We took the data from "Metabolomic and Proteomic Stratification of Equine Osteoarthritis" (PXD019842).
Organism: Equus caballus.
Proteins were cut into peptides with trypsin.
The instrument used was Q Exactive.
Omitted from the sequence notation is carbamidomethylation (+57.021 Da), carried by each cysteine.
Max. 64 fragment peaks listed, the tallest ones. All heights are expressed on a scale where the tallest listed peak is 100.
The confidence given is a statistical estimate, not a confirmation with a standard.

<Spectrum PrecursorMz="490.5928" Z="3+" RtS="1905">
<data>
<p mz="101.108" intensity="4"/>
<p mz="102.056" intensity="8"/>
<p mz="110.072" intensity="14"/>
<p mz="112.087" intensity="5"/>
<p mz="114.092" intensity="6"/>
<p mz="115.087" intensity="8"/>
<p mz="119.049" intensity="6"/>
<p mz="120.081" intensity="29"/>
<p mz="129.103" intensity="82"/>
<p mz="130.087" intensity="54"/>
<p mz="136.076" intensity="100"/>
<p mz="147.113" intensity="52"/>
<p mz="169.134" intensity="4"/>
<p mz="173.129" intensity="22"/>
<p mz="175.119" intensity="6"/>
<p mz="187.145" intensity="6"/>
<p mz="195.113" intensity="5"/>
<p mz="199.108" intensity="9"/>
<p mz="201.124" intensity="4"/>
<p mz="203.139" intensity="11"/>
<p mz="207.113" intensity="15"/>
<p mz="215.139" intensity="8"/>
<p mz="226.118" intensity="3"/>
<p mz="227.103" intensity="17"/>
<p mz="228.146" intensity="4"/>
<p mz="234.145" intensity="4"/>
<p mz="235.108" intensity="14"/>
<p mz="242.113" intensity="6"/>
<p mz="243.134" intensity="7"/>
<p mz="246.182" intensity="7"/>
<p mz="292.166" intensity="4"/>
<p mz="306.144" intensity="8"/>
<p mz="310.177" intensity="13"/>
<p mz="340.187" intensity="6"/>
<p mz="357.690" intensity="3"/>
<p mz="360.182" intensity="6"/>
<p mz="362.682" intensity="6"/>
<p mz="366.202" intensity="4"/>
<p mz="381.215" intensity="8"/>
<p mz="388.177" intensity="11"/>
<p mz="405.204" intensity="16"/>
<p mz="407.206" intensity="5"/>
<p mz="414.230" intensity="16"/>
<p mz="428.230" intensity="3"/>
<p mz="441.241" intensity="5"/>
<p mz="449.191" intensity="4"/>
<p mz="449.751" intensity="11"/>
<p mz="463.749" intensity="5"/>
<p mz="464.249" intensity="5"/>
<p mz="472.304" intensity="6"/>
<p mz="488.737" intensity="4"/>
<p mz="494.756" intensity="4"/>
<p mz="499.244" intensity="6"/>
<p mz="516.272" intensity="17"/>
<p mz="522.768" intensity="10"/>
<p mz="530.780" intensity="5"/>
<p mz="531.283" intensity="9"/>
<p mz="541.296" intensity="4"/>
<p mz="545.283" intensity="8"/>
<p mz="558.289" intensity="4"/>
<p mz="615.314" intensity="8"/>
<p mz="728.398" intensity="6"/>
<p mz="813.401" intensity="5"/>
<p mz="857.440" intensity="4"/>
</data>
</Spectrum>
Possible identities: {"RACKPEIAYAYK": "near certain, 99%"}
Formula: C66H104N18O18S | Monoisotopic mass: 1468.7497 Da | Share of listed intensity explained: 66% | Backbone bonds with an ion: 10 of 11 | Source protein: Complement C5 (C5, A0A9L0RMF3) | Residues: 1551-1562 | Protein's organism: Equus caballus | Measured neutral mass: 1468.757 Da | Peptide ends: one end was not made by the enzyme
Matched peaks: 101.11 immonium K | 102.06 immonium E | 112.09 immonium R-NH3 | 129.10 y1-H2O | 130.09 y1-NH3 | 136.08 immonium Y | 147.11 y1 | 199.11 internal PE-CO | 207.11 internal AY-CO | 215.14 internal EI-CO | 227.10 internal PE | 228.15 b2 | 235.11 internal AY | 243.13 internal EI | 292.17 y2-H2O | 306.14 internal AYA | 310.18 y2 | 340.19 internal PEI | 360.18 a3 | 362.68 b6-H2O++ | 381.22 y3 | 388.18 b3 | 428.23 b7++ | 463.75 b8++ | 464.25 b8++ M+1 | 499.24 b4-NH3 | 516.27 b4 | 545.28 b9++ | 615.31 y5 | 728.40 y6 | 857.44 y7